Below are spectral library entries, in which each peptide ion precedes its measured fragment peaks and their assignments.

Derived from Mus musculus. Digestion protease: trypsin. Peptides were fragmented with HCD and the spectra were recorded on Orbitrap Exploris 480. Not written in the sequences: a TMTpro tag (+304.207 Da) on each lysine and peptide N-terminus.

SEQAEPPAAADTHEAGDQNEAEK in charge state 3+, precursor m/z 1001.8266
  849.4333: 100 b5
  720.3898: 27 b4
  649.3527: 24 b3
  1078.5242: 20 y18 2+ isotope
  451.3231: 20 y1
  651.4036: 15 y3
  523.2548: 14 int(PPAAAD)
  1078.0254: 14 y18 2+
  1265.6342: 13 y9
  996.4886: 13
  821.4375: 13 a5
  580.3680: 12 y2
  1022.5527: 12 y6
  521.2926: 11 b2
  1194.6017: 10 y8
  230.1722: 9
  869.9213: 9 b14 2+
  337.1889: 9 int(PPAA)
  894.4912: 9 y5
  305.2167: 9 whole tag
  946.4852: 9 b6
  890.4054: 8
  1394.6829: 8 y10
  239.1160: 8 int(TH)
  805.8989: 7 b13 2+ isotope
  761.3627: 7
  766.3713: 7 y11 2+
  392.2496: 6 b1
  1114.5789: 6 b8
  1133.4930: 6
  1137.5768: 6 y7
  1005.5240: 6 y6-NH3
  368.1589: 5 int(THE)
  233.1821: 5
  692.3953: 5 a4
  862.4128: 5
  791.9033: 5
  961.4423: 5
  1186.6199: 5
  624.3040: 4
  1423.1697: 4
  855.9174: 4
  266.1527: 4 int(PPA)
  408.2272: 4 int(PPAAA)
  848.4332: 4
  1070.0135: 4
  606.2916: 4
  388.2910: 4
  805.3993: 4 b13 2+
  1416.7319: 4
  554.2255: 4
  309.1947: 4
  510.1984: 4
  1295.6649: 4
  1372.6854: 4
  473.7469: 4
  1632.7952: 4 y12
  905.9395: 3
  2654.3120: 3
  2156.0320: 3
  780.4501: 3 y4
  1036.4384: 3
  195.1136: 3 int(PP)
  796.8912: 3 b13-NH3 2+
Confidence: 99%

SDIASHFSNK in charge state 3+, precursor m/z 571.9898
  778.4327: 100 b5
  691.3997: 59 b4
  652.3995: 57 y3
  507.2774: 57 b2
  620.3622: 50 b3
  760.4222: 50 b5-H2O
  799.4691: 47 y4
  451.3231: 45 y1
  120.0816: 38 Imm-F
  305.2159: 30 whole tag
  494.7981: 25
  458.2493: 23 b6 2+
  565.3677: 22 y2
  230.1721: 19
  233.1822: 16
  388.2901: 16
  444.2536: 16
  175.1202: 14
  225.1001: 13 int(SH)
  197.1048: 13 int(SH-CO)
  285.1368: 13 int(HF)
  449.2441: 12 b6-H2O 2+
  832.4611: 12
  750.4377: 11 a5
  764.3984: 11
  156.0779: 10
  617.3276: 9
  988.5905: 9
  777.9830: 9
  1406.8623: 9
  431.2698: 8
  232.1793: 8
  827.4501: 8
  632.3216: 8 b9 2+
  830.4587: 8
  158.0932: 7
  548.3025: 7
  887.4972: 7
  418.3017: 7
  434.2611: 7
  493.7881: 7
  426.7784: 7
  663.4040: 7 a4
  136.0766: 6
  982.4675: 6
  372.1693: 6 int(SHF)
  517.7861: 6
  776.9120: 6
  531.7847: 6 b7 2+
  988.4786: 6
  614.3892: 6
  214.1021: 6
  1023.5607: 5 y6
  207.0891: 5 int(SH-H2O)
  179.1712: 5
  1392.6732: 5
  257.1418: 5 int(HF-CO)
  322.1896: 5
  566.3182: 5 prec-NH3 3+
  494.2970: 5
  520.3066: 5
  986.4786: 5
  1404.8719: 5
  777.4882: 5
Confidence: 99%